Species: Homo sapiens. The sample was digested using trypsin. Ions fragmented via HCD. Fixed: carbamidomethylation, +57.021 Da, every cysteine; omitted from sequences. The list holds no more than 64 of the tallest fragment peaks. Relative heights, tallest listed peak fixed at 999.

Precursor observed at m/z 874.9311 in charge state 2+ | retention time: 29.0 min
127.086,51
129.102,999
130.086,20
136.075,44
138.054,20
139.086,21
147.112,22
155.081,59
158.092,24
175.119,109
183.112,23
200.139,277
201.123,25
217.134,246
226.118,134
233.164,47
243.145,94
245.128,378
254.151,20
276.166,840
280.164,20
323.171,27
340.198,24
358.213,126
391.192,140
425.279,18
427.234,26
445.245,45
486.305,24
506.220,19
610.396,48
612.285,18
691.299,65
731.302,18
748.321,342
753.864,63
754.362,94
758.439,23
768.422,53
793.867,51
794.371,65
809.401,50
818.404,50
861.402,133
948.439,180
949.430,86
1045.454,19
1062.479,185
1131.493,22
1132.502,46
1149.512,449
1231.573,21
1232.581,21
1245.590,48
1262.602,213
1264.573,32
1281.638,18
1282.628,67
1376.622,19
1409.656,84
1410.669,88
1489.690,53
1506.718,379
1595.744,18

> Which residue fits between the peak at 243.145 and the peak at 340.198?
With a residue mass of 97.053, proline (P) matches the gap of 97.053.

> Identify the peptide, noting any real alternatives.
#1 [+43.0058]-AKPFLSNSLGGQDDTR | 99%

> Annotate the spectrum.
175.12 is y1 | 276.17 is y2 | 391.19 is y3 | 506.22 is y4 | 691.30 is y6 | 748.32 is y7 | 861.40 is y8 | 948.44 is y9 | 1062.48 is y10 | 1149.51 is y11 | 1262.60 is y12 | 1409.66 is y13 | 1506.72 is y14 | 753.86 is y14^2 | 243.15 is b2 | 340.20 is b3 | 158.09 is y1-NH3 | 731.30 is y7-NH3 | 1045.45 is y10-NH3 | 1131.49 is y11-H2O | 1489.69 is y14-NH3 | 809.40 is y15-NH3^2 | 226.12 is b2-NH3 | 323.17 is b3-NH3 | 183.11 is internal LS-H2O | 201.12 is internal LS | 217.13 is internal PF-CO | 245.13 is internal PF | 358.21 is internal PFL | 445.25 is internal PFLS | 486.31 is internal KPFL | 754.36 is y14^2 13C | 1410.67 is y13 13C

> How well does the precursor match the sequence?
The computed m/z is 874.9317; the error is therefore -0.7 ppm.

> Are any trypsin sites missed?
It has none.

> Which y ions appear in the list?
y1, y2, y3, y4, y6, y7, y8, y9, y10, y11, y12, y13 and y14.